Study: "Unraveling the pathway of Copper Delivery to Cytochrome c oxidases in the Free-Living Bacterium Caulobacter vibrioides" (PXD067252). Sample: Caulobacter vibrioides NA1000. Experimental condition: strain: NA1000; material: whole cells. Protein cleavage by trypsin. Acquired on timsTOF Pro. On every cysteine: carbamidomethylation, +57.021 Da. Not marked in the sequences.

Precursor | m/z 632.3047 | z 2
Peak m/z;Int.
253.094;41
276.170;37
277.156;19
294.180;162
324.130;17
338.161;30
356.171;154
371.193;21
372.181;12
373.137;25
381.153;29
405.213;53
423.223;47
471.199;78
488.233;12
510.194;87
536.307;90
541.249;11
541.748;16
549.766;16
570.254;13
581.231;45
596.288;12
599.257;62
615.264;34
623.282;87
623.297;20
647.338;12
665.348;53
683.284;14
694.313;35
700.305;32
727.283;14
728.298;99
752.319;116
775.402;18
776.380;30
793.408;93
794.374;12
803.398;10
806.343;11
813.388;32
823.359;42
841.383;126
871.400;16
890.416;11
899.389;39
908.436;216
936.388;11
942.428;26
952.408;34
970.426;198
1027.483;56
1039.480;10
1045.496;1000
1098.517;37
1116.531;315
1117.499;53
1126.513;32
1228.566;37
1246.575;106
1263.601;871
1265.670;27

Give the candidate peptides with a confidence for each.
* FAHDQELEFK 99%

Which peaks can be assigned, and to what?
y8 = 1045.496, precursor = 1263.601, y9 = 1116.531, y7 = 908.436, b8 = 970.426, y2 = 294.180, b3 = 356.171, b7 = 841.383, b6 = 728.298, y6 = 793.408, y4 = 536.307, int. HDQE = 510.194, b4 = 471.199, b5 = 599.257, y8-H2O = 1027.483, b9 = 1117.499, y3-H2O = 405.213, y5 = 665.348, y3 = 423.223, int. HD = 253.094, y9-H2O = 1098.517, y2-H2O = 276.170, b8-H2O = 952.408, a7 = 813.388, a6 = 700.305, y6-NH3 = 776.380, b3-H2O = 338.161, int. HDQ = 381.153, a8 = 942.428, int. DQE = 373.137, int. QEL = 371.193, precursor-H2O++ = 623.297, y2-NH3 = 277.156, y6-H2O = 775.402, int. AHD = 324.130, y9-H2O++ = 549.766, y5-H2O = 647.338

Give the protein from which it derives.
DUF1476 domain-containing protein (CCNA_02575, A0A0H3CAW0), residues 15 to 24.

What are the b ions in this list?
b3, b4, b5, b6, b7, b8 and b9.

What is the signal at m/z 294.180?
The m/z 294.180 peak is y2, meaning the last 2 residues (FK), charge 1+.